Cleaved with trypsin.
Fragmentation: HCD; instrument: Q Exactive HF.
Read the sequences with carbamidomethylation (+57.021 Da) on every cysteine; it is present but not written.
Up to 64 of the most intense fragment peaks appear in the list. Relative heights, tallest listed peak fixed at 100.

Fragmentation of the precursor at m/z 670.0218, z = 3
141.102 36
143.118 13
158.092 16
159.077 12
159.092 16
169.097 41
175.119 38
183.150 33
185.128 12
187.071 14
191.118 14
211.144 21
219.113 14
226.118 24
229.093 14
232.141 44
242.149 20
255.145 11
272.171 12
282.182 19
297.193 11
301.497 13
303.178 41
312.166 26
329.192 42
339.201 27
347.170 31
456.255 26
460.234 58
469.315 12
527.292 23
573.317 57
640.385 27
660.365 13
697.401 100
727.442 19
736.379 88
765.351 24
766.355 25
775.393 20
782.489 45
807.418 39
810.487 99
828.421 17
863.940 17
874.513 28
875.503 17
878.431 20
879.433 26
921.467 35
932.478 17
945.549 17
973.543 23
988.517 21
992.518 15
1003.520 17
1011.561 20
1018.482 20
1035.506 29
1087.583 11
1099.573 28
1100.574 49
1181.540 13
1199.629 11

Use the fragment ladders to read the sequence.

The precursor ion at m/z 670.0218 carries charge 3+, so its neutral mass is 2007.044 Da.

y ladder (C-terminus first), start = water + proton (19.018):
y1 175.119: +156.101 = R
y2 272.171: +97.052 = P
y3 329.192: +57.021 = G
y4 460.234: +131.042 = M
y5 573.317: +113.083 = L/I
y6 736.379: +163.062 = Y
y7 807.418: +71.039 = A
y8 921.467: +114.049 = N
y9 1035.506: +114.039 = N
Last y ion to whole peptide (MH+): 972.54 = unidentified residues

The b ladder begins at 1.007 (a proton) and is read from the N-terminus:
b? 456.255: +455.248 = unidentified residues
b? 527.292: +71.037 = A
b? 640.385: +113.093 = L/I
b? 697.401: +57.016 = G
b? 810.487: +113.086 = L/I
b? 973.543: +163.056 = Y
b? 1087.583: +114.040 = N

From these steps alone: [455.248]ALGLYNNAYLMGPR. L stands for leucine or isoleucine, which have the same mass.

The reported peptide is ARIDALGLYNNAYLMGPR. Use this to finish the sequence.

ARID weighs 455.249, for the gap of 455.248.
Whole peptide: calculated 2007.036 Da, measured 2007.044.

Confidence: 99%
Interpreted peaks: 697.401 b7, 810.487 b8, 736.379 y6, 460.234 y4, 573.317 y5, 782.489 a8, 329.192 y3, 807.418 y7, 175.119 y1, 921.467 y8, 1035.506 y9, 640.385 b6, 456.255 b4, 312.166 y3-NH3, 973.543 b9, 527.292 b5, 242.149 internal-ALG, 1018.482 y9-NH3, 945.549 a9, 158.092 y1-NH3, 187.071 internal-DA, 229.093 internal-NN, 1181.540 y10-NH3, 185.128 internal-AL, 159.077 internal-DA-CO, 272.171 y2, 1087.583 b10, 255.145 y2-NH3